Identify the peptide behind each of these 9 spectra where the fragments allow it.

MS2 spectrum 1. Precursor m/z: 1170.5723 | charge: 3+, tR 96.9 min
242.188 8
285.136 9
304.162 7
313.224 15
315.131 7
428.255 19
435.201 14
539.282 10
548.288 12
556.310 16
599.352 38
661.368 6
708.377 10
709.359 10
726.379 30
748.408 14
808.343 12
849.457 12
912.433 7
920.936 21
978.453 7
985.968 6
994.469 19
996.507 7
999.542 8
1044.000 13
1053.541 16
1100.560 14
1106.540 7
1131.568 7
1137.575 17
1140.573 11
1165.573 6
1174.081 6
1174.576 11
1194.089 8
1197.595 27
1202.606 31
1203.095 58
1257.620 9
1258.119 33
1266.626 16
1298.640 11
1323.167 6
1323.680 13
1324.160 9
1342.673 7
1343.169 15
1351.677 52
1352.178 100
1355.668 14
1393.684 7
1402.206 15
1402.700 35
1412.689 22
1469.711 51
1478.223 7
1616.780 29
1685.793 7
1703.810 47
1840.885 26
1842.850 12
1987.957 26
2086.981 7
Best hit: KLADQC(+47.98)TGLQGFLVFHSFGGGTGSGFTSLLMER [highly likely]
Monoisotopic mass: 3508.6755 Da
Share of listed intensity explained: 81%
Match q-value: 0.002
Fragment assignments: 1352.178 y26 2+ iso1 | 1351.677 y26 2+ | 1469.711 y15 | 1703.810 y17 | 1402.700 y27 2+ iso1 | 1258.119 y24-NH3 2+ | 1202.606 y23 2+ | 1616.780 y16 | 1197.595 y11 | 1987.957 y19 | 1840.885 y18 | 1412.689 y14 | 920.936 y18 2+ | 994.469 y19 2+ | 428.255 b4 | 1053.541 y9 | 556.310 b5 | 1266.626 y24 2+ | 313.224 b3 | 1402.206 y27 2+ | 1343.169 y26-NH3 2+ | 1355.668 y13 | 435.201 y3 | 1100.560 y21 2+ | 748.408 y6 | 1044.000 y20 2+ | 808.343 b7 | 849.457 y7 | 548.288 y4 | 1140.573 y10 | 1298.640 y12 | 1174.576 y22 2+ iso1 | 539.282 b5-NH3 | 1257.620 y24-H2O 2+ | 285.136 int. FH | 1194.089 y23-NH3 2+ | 242.188 b2 | 1106.540 b21 2+ | 912.433 y18-NH3 2+ | 978.453 b9 | 315.131 int. ADQ | 1685.793 y17-H2O | 2086.981 y20 | 1342.673 y26-H2O 2+ | 996.507 y8 | 1393.684 y27-NH3 2+ | 304.162 y2 | 985.968 y19-NH3 2+ | 1174.081 y22 2+ | 661.368 y5 | 1165.573 y22-NH3 2+ | 1323.167 y25 2+

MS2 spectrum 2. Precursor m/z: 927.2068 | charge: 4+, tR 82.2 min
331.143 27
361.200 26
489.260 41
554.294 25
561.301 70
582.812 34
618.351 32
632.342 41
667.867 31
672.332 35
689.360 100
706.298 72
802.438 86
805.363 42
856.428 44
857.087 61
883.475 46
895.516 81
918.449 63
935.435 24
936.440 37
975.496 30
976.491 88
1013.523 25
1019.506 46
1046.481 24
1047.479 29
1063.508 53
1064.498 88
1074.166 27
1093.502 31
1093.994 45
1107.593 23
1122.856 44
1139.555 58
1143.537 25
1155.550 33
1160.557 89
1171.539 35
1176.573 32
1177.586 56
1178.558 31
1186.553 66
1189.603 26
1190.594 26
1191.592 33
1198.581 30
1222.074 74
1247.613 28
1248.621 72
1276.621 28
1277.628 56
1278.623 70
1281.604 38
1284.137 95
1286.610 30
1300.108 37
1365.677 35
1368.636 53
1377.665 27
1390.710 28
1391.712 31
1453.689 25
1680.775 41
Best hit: LLLFDRHPDGVASVSFRDPEEADYC(+71.04)IQTLDGR [about even]
Fragment assignments: 689.360 y6 | 1284.137 b23 2+ | 1160.557 y30 3+ | 976.491 y8 | 802.438 y7 | 895.516 b7 | 1222.074 y21 2+ | 561.301 y5 | 1186.553 y20 2+ | 1139.555 y9 | 1093.994 y18 2+ iso1 | 856.428 b23 3+ | 1122.856 y29 3+ | 1680.775 y14 | 632.342 b11 2+ | 1300.108 y23 2+ | 1365.677 b24 2+ | 672.332 y6-NH3 | 582.812 b10 2+ | 667.867 b12 2+ | 1093.502 y18 2+ | 554.294 b9 2+ | 1013.523 b18 2+ | 1107.593 b9

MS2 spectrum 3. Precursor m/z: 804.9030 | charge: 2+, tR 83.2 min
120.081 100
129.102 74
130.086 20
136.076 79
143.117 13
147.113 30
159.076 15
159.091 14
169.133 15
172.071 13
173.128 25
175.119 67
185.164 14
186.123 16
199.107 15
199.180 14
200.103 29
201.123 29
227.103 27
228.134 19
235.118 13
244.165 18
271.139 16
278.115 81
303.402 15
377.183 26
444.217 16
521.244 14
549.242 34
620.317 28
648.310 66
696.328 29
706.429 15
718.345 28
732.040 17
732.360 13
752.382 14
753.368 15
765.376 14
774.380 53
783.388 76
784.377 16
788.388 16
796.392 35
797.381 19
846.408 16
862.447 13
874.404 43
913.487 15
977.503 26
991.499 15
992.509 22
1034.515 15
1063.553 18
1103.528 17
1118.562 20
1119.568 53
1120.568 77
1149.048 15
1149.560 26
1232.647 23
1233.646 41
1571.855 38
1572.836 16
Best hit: YNVLGAETVLN(+0.98)QMR [more likely than not]; YNVLGAETVLNQ(+0.98)MR [less likely]
The peaks do not settle the modification site.
Fragment assignments under the best match: 278.115 b2 | 136.076 imm. Y | 175.119 y1 | 1119.568 y10 | 796.392 prec-NH3 2+ | 549.242 y4 | 377.183 b3 | 1232.647 y11 | 991.499 y8 | 862.447 y7

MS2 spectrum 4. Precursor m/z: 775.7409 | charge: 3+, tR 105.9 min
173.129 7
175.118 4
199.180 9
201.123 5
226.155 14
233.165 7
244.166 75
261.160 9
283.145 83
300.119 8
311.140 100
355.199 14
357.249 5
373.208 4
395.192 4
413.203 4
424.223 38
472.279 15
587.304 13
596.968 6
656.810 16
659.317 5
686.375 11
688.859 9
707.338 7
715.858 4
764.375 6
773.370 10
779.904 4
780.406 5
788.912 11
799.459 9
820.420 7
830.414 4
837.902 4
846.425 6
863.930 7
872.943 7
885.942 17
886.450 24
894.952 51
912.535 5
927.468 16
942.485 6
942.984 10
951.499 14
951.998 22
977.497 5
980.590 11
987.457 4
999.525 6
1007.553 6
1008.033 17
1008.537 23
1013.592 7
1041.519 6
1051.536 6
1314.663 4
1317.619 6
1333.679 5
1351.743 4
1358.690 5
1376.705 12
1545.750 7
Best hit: YFILPDSLPLDTLLVDVEPK, carrying a potassium ion in place of a proton (+37.956 Da) at an undetermined site [highly likely]
Fragment assignments: 311.140 b2 | 283.145 a2 | 244.166 y2 | 894.952 y16 2+ | 424.223 b3 | 886.450 y16-NH3 2+ | 1008.537 y18 2+ iso1 | 951.998 y17 2+ iso1 | 885.942 y16-H2O 2+ | 1008.033 y18 2+ | 472.279 y4 | 226.155 y2-H2O | 951.499 y17 2+ | 355.199 y3-H2O | 587.304 y5 | 1376.705 y12 | 788.912 y14 2+ | 686.375 y6 | 942.984 y17-NH3 2+ | 688.859 y12 2+ | 799.459 y7 | 261.160 int. FI | 300.119 int. PDS | 1013.592 y9 | 173.129 int. SL-CO | 233.165 int. FI-CO | 999.525 y18-NH3 2+ | 942.485 y17-H2O 2+ | 846.425 y15 2+ | 912.535 y8 | 1358.690 y12-H2O | 780.406 y14-NH3 2+ | 201.123 int. SL | 837.902 y15-NH3 2+ | 373.208 y3 | 779.904 y14-H2O 2+ | 413.203 int. LPDS

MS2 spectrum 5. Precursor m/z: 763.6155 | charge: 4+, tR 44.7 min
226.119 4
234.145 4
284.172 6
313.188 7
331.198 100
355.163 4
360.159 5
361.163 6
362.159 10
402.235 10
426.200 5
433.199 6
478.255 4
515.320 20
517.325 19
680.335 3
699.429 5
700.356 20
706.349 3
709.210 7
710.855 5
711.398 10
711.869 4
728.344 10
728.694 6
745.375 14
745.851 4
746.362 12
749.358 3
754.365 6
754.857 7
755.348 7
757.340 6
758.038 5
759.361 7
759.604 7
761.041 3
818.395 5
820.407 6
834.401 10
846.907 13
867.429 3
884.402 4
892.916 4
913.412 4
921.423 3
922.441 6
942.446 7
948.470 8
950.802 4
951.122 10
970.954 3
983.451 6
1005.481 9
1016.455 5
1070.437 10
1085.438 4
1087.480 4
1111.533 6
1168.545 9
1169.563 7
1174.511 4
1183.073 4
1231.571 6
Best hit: NSSYVHGGVDASGKPQEAVYGQNDIH(+57.02)HK [more likely than not]; NSSYVHGGVDASGKPQEAVYGQNDIHH(+57.02)K [less likely]
The peaks do not settle the modification site.
Fragment assignments under the best match: 846.907 y14 2+ | 1070.437 b11-NH3 | 834.401 y23 3+ | 1005.481 y8 | 1168.545 y9 | 948.470 y7 | 759.361 prec-NH3 4+ | 942.446 b19 2+ | 284.172 y2 | 820.407 y6 | 1016.455 b10 | 426.200 int. PQEA | 950.802 y26 3+ | 1087.480 b11 | 478.255 y3 | 355.163 int. PQE | 892.916 b18 2+ | 1174.511 b12 | 884.402 b9-NH3 | 706.349 y5 | 867.429 y24 3+

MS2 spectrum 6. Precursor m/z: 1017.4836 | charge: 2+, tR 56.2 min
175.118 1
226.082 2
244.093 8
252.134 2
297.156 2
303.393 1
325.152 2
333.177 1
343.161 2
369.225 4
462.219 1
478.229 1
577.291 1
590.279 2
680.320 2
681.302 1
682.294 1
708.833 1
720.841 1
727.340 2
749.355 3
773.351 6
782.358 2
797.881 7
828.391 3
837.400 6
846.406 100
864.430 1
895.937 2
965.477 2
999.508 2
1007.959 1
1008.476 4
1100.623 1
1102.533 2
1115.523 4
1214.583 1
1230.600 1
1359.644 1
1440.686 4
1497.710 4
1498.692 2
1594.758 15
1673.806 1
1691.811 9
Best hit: ENVPPGPEVC(+71.04)ITHQEGEK [more likely than not]
Fragment assignments: 846.406 y15 2+ | 1594.758 y14 | 1691.811 y15 | 244.093 b2 | 797.881 y14 2+ | 837.400 y15-H2O 2+ | 1497.710 y13 | 1440.686 y12 | 1008.476 prec-H2O 2+ | 1115.523 y9 | 828.391 y7 | 749.355 y13 2+ | 343.161 b3 | 226.082 b2-H2O | 895.937 y16 2+ | 590.279 y5 | 727.340 y6 | 325.152 b3-H2O | 252.134 int. PPG | 333.177 y3 | 462.219 y4 | 1214.583 y10 | 1673.806 y15-H2O | 478.229 int. PPGPE | 720.841 y12 2+

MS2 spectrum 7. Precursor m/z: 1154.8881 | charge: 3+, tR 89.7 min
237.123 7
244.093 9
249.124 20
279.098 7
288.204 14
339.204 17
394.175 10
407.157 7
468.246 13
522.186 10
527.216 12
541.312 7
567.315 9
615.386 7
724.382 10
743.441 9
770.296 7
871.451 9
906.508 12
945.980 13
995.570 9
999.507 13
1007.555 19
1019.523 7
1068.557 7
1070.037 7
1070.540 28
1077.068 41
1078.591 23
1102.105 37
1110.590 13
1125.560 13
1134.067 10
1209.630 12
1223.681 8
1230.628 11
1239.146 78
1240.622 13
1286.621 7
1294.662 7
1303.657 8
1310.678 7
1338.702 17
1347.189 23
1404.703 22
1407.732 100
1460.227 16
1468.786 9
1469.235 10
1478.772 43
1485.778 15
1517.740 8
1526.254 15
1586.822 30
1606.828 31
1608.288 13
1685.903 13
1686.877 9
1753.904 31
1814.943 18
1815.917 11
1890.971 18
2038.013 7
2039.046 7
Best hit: FTYDQDGE(+14.02)P(+15.99)IQTFHFQAPTMATYQVVELR [about even]
Fragment assignments: 1407.732 y12 | 1478.772 y13 | 1753.904 y15 | 1606.828 y14 | 1347.189 y23 2+ | 1078.591 y9 | 1404.703 y24 2+ | 249.124 b2 | 1007.555 y8 | 1890.971 y16 | 1526.254 y26 2+ | 288.204 y2 | 945.980 y16 2+ | 1125.560 y19-NH3 2+ | 527.216 b4 | 1209.630 y10 | 906.508 y7 | 394.175 b3-H2O | 1134.067 y19 2+ | 522.186 int. YDQD | 743.441 y6 | 244.093 int. DQ | 1517.740 y26-NH3 2+ | 279.098 int. YD | 1310.678 y11 | 770.296 b6 | 615.386 y5 | 1070.037 y18 2+ | 407.157 int. YDQ | 1019.523 y17 2+ | 2038.013 y17

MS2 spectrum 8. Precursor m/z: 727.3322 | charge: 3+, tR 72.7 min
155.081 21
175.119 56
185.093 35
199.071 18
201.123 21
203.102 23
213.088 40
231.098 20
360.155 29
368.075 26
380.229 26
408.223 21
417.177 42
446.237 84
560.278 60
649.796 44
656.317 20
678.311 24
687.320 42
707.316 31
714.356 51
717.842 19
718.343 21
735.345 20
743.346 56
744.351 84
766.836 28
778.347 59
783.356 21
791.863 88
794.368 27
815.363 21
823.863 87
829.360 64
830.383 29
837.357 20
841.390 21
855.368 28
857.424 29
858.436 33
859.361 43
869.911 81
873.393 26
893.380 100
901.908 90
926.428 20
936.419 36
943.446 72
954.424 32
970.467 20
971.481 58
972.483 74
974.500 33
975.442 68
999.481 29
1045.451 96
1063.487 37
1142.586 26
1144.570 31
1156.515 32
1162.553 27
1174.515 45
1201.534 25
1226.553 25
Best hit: not identified

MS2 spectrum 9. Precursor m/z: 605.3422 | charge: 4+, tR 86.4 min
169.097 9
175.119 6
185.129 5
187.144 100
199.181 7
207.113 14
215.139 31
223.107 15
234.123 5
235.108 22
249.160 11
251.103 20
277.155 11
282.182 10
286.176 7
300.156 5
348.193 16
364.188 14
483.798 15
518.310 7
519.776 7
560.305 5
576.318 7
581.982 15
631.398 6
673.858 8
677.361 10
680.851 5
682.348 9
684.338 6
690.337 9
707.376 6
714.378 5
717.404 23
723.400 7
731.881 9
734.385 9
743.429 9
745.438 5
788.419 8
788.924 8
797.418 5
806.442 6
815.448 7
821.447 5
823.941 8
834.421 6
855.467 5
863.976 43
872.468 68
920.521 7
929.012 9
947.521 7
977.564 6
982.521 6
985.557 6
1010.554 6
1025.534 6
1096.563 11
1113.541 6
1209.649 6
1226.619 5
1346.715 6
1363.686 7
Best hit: TLAYLLPAIVHINH(+57.02)QPYLER [about even]; TLAYLLPAIVHINHQPYLE(+57.02)R [less likely]
The peaks do not settle the modification site.
Fragment assignments under the best match: 187.144 a2 | 872.468 y14 2+ | 215.139 b2 | 235.108 int. AY | 348.193 int. LAY | 581.982 y14 3+ | 207.113 int. AY-CO | 277.155 int. YL | 249.160 int. YL-CO | 282.182 int. LPA | 677.361 y5 | 682.348 y10 2+ | 731.881 y11 2+ | 169.097 int. PA | 929.012 y15 2+ | 788.924 y12 2+ iso1 | 823.941 y13 2+ | 788.419 y12 2+ | 286.176 b3 | 518.310 int. PAIVH | 1363.686 y10 | 1113.541 y8 | 175.119 y1 | 985.557 y16 2+ | 185.129 int. LA | 1226.619 y9

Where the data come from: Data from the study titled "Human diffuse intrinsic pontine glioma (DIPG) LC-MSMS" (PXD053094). The sample was obtained from Homo sapiens. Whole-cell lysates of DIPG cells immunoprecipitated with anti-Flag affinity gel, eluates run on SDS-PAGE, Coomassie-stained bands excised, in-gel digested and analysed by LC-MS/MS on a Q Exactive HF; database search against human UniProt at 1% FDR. The sample: material: anti-Flag immunoprecipitate from whole-cell lysate; extract: Flag affinity pull-down, SDS-PAGE gel bands. Protein digestion was performed with trypsin. Acquired on Q Exactive HF with HCD.